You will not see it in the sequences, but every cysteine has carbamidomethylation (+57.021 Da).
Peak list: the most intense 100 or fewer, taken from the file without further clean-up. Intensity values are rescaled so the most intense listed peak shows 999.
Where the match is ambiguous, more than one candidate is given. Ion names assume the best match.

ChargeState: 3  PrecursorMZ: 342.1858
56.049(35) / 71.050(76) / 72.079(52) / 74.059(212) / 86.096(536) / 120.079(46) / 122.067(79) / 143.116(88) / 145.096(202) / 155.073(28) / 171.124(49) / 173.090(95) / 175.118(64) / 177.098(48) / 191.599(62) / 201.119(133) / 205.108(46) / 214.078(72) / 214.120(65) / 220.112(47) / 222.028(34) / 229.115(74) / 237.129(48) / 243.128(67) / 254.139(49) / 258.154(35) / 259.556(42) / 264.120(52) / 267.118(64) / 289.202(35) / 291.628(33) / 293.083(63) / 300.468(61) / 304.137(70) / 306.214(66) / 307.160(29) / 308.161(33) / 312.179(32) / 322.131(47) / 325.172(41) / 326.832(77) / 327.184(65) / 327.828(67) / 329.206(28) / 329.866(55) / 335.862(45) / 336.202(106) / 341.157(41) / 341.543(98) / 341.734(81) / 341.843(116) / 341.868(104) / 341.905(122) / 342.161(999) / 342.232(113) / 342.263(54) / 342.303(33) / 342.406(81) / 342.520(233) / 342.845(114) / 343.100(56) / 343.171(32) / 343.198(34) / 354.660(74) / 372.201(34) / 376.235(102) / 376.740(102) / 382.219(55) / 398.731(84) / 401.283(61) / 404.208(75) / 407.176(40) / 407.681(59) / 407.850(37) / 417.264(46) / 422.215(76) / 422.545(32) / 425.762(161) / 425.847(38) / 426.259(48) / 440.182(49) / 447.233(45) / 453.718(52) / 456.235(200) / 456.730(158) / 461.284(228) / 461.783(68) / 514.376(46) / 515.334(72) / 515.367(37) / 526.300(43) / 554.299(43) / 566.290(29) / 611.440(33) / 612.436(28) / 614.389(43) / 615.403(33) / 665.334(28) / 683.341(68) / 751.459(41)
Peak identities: 86.096: imm. L/I, 175.118: y1, 201.119: a2, 229.115: b2, 312.179: y2, 447.233: y7-H2O^2, 456.235: y7^2, 554.299: y4, 665.334: y5-H2O, 683.341: y5
Top hit: IDLELEHR
Confidence: 0.98
Close rivals: n/a
Chemical formula: C44H73N13O15; Monoisotopic mass: 1023.5349 Da; Error: +0.6 ppm; Explained intensity: 15%; Backbone bonds with an ion: 6 of 7; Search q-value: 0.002; Protein match: GDSL esterase/lipase (L484_027679, W9RCN6); Position in protein: 314-321; Observed mass: 1023.536 Da

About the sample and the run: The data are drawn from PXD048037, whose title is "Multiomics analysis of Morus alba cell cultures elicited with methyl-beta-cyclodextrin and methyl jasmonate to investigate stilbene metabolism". The sample analysed here came from Morus alba. Recorded for this sample: material: suspension culture cells; extract: total protein, phenol extraction, tryptic digest. The peptides result from digestion with trypsin. Mass spectrometer 6550 iFunnel Q-TOF LC/MS, fragmentation CID.